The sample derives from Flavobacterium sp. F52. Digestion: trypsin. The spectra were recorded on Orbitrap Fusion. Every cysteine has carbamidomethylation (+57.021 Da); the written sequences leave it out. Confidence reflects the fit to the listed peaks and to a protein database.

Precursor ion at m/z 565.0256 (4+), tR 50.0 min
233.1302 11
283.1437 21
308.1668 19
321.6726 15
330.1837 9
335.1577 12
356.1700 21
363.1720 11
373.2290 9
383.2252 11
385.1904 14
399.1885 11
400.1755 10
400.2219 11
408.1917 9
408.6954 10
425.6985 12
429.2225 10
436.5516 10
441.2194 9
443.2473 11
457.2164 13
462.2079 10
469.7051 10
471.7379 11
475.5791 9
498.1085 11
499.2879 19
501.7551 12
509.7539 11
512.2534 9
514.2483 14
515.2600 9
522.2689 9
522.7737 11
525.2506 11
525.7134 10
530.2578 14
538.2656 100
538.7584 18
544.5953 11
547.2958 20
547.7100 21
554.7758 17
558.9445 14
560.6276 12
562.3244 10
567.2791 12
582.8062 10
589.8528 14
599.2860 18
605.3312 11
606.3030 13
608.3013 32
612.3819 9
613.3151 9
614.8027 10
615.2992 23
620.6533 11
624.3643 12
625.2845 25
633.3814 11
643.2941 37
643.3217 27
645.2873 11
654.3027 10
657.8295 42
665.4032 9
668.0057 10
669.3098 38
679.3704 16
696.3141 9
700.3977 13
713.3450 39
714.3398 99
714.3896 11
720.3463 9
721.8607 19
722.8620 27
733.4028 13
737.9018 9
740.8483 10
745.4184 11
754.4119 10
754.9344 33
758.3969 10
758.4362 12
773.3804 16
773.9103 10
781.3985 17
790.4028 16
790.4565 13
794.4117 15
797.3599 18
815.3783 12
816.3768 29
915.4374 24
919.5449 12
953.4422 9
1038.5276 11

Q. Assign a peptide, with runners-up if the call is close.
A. AHFTWATQVGDKVFMPYMK
Conf.: 0.99
Runners-up: n/a

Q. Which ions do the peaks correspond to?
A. 335.1577 y5^2+, 356.1700 b3, 399.1885 b7-H2O^2+, 400.1755 y6-NH3^2+, 408.1917 b7^2+, 408.6954 y6^2+, 429.2225 a4, 441.2194 y3, 457.2164 b4, 515.2600 y13^3+, 522.2689 y8^2+, 522.7737 y8^2+ M+1, 538.2656 y4, 599.2860 y10-H2O^2+, 606.3030 b16^3+, 608.3013 y10^2+, 615.2992 a5, 625.2845 b5-H2O, 643.2941 b5, 657.8295 y11^2+, 669.3098 y5, 696.3141 b6-H2O, 713.3450 y12-NH3^2+, 714.3398 b6, 721.8607 y12^2+, 797.3599 b7-H2O, 815.3783 b7, 816.3768 y6, 915.4374 y7